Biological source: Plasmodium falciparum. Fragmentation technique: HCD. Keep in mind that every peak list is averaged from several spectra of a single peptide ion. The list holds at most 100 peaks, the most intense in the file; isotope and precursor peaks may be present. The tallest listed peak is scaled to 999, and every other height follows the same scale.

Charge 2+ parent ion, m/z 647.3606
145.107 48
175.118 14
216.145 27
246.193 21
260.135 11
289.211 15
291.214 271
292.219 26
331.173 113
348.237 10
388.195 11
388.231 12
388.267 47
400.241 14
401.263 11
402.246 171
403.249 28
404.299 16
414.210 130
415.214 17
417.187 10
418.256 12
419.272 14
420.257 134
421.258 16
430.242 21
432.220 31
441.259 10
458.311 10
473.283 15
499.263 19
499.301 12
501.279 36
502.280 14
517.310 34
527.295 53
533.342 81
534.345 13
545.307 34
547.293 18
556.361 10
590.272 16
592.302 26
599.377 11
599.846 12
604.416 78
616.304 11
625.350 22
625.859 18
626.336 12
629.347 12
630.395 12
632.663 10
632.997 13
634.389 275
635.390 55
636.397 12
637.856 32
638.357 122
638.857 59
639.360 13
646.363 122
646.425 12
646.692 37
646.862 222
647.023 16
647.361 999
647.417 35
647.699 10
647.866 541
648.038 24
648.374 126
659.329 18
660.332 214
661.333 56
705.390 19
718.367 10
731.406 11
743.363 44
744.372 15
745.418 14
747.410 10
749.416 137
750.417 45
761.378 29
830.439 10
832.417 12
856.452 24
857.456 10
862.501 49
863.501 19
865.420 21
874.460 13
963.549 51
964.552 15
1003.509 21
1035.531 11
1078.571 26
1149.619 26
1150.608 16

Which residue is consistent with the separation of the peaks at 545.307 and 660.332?
With a residue mass of 115.027, aspartate (D) matches the gap of 115.025.

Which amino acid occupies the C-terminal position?
That is lysine (K).

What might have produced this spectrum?
#1 [iTRAQ4plex]-ADTIDTIEK[iTRAQ4plex] (prob. 99%)

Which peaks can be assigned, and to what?
p(2+): 647.361
p(2+) isotope: 647.866
y4: 634.389
y1: 291.214
b5: 660.332
y2-H2O: 402.246
y5: 749.416
y2: 420.257
b3-H2O: 414.210
p(2+) 2nd isotope: 648.374
p-H2O(2+): 638.357
b2: 331.173
y3: 533.342
p-H2O(2+) isotope: 638.857
b5 isotope: 661.333
y4 isotope: 635.390
b4-H2O: 527.295
y7: 963.549
y6: 862.501
whole tag: 145.107
y5 isotope: 750.417
b6-H2O: 743.363
b4: 545.307
a4: 517.310
b3: 432.220
b6: 761.378
y2-H2O isotope: 403.249
b1: 216.145
y8: 1078.571
y1 isotope: 292.219
b7-H2O: 856.452
b8: 1003.509
y6 isotope: 863.501
b3-H2O isotope: 415.214
y2 isotope: 421.258
y7 isotope: 964.552
b6-H2O isotope: 744.372
p-H2O(2+) 2nd isotope: 639.360
y3 isotope: 534.345
b7: 874.460
y4 2nd isotope: 636.397
y5-H2O: 731.406
b7-H2O isotope: 857.456